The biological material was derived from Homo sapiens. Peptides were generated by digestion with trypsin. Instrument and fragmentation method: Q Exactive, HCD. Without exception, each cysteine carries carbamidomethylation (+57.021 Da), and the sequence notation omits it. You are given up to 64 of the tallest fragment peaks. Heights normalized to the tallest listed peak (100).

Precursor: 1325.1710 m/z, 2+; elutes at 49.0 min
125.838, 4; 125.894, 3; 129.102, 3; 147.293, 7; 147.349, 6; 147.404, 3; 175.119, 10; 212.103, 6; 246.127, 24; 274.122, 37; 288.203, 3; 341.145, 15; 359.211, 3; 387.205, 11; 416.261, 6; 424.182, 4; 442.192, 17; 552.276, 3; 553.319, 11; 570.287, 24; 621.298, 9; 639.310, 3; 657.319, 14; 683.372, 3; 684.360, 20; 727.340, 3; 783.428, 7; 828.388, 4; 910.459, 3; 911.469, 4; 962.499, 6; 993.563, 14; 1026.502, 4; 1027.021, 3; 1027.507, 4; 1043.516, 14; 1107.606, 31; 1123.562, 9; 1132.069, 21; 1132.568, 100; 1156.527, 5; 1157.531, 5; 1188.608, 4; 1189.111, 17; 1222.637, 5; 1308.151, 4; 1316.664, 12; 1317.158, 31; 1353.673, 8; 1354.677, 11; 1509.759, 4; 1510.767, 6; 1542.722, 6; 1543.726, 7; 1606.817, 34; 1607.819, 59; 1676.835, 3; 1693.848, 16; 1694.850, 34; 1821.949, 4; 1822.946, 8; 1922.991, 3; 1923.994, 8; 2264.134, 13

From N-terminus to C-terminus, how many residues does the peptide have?
Residue count: 23.

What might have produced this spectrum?
CIIPNETKSPGVMDNPLVMHQLR - secure

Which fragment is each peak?
| m/z | ion |
|---|---|
| 175.119 | y1 |
| 212.103 | PN internal |
| 246.127 | a2 |
| 274.122 | b2 |
| 288.203 | y2 |
| 341.145 | PNE internal |
| 359.211 | a3 |
| 387.205 | b3 |
| 416.261 | y3 |
| 442.192 | PNET internal |
| 553.319 | y4 |
| 570.287 | PNETK internal |
| 657.319 | PNETKS internal |
| 684.360 | y5 |
| 727.340 | b6 |
| 783.428 | y6 |
| 828.388 | b7 |
| 911.469 | y16²⁺ |
| 993.563 | y8 |
| 1043.516 | b9 |
| 1107.606 | y9 |
| 1132.069 | y20²⁺ |
| 1188.608 | y21²⁺ |
| 1222.637 | y10 |
| 1316.664 | precursor-NH3²⁺ |
| 1317.158 | precursor-NH3²⁺+i |
| 1353.673 | y11 |
| 1354.677 | y11+i |
| 1509.759 | y13 |
| 1510.767 | y13+i |
| 1542.722 | b14 |
| 1543.726 | b14+i |
| 1606.817 | y14 |
| 1607.819 | y14+i |
| 1676.835 | y15-NH3 |
| 1693.848 | y15 |
| 1821.949 | y16 |
| 1822.946 | y16+i |
| 1922.991 | y17 |

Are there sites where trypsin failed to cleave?
The missed-cleavage count is 1, with no cut after K8.

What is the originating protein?
Myosin-7 (MYH7, P12883), residues 672 to 694.

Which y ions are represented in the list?
y1, y2, y3, y4, y5, y6, y8, y9, y10, y11, y13, y14, y15, y16, y17, y20 and y21.

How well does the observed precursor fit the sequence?
We calculate m/z 1325.1691, so the error is +1.4 ppm.